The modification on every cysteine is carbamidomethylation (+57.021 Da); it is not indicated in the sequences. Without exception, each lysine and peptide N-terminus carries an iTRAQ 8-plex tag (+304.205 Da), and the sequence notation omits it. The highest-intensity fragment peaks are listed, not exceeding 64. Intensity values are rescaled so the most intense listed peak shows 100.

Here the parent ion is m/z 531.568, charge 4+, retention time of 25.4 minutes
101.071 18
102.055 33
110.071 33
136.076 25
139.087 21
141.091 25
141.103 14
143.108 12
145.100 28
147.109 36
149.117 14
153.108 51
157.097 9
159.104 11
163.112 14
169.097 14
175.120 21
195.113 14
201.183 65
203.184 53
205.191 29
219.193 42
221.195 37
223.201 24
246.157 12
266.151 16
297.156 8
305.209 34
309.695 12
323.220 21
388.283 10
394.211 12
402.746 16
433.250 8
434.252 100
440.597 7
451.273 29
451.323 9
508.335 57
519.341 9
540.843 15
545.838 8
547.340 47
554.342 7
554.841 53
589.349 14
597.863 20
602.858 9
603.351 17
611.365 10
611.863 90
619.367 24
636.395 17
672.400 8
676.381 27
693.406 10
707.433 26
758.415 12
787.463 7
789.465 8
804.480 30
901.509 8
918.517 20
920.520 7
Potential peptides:
* EIEKNPPAQGK - 0.99
PTMs: only the fixed ones
Molecular formula: C73[13C]21H159N24[15N]3O27
Theoretical neutral mass: 2122.2514 Da
Cleavages seen: 10 of 10
Neutral mass: 2122.243 Da
Fragment assignments: imm Q (101.071), imm E (102.055), y2-NH3++ (246.157), int PPA (266.151), int PAQ (297.156), intact tag (305.209), y5++ (402.746), b1+ (434.252), y6++ (451.273), y1+ (451.323), y2+ (508.335), a2+ (519.341), b4-H2O++ (545.838), b2+ (547.340), b4++ (554.841), b5-H2O++ (602.858), b5-NH3++ (603.351), b5++ (611.863), y3-NH3+ (619.367), y3+ (636.395), b3+ (676.381), y4+ (707.433), y5-NH3+ (787.463), y5+ (804.480)

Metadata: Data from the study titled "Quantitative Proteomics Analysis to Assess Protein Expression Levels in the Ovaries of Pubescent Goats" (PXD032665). This one is from Capra hircus. The sample: strain: Anhui white goat; material: ovary; itraq mix: prepubertal and pubertal ovaries. Digested with trypsin. Recorded on Q Exactive HF.